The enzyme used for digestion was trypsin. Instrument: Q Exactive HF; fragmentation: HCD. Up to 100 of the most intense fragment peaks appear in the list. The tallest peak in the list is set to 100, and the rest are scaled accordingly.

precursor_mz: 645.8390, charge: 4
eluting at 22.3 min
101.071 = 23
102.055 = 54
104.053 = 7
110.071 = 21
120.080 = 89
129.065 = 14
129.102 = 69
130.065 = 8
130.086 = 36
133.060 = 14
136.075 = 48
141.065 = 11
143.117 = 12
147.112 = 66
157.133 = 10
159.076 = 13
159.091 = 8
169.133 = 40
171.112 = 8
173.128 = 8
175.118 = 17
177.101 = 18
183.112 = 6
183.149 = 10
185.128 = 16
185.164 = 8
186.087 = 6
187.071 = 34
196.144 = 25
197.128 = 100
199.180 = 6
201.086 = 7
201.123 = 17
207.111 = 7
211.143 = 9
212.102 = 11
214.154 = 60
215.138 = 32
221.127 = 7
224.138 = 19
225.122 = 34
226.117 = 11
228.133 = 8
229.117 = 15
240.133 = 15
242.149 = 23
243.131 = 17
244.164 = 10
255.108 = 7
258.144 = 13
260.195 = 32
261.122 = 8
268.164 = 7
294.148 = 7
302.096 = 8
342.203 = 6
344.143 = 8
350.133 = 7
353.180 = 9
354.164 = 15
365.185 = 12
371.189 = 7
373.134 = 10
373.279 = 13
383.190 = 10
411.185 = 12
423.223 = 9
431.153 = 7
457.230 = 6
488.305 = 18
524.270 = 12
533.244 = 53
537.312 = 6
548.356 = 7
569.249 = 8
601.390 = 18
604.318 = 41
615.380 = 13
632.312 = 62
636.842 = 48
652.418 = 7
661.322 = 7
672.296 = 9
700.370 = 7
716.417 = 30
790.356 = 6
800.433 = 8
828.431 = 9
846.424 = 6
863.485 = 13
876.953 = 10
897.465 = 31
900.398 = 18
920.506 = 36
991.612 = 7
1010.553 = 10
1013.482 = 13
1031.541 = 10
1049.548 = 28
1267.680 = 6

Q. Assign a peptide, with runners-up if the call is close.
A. DRFNVPVADADIEKLPYITFEK 0.99

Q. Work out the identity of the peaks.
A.
147.11 → y1
423.22 → y3
524.27 → y4
897.47 → y7
1010.55 → y8
1267.68 → y10
876.95 → y15(2+)
533.24 → b4
632.31 → b5
365.19 → b6(2+)
828.43 → b7
129.10 → y1-H2O
130.09 → y1-NH3
258.14 → y2-H2O
255.11 → b2-NH3
604.32 → a5
800.43 → a7
268.16 → internal-PVA
302.10 → internal-DAD
373.13 → internal-ADAD
383.19 → internal-PVAD
102.06 → imm E
120.08 → imm F
136.08 → imm Y

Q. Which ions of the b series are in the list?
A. b4, b5, b6 and b7.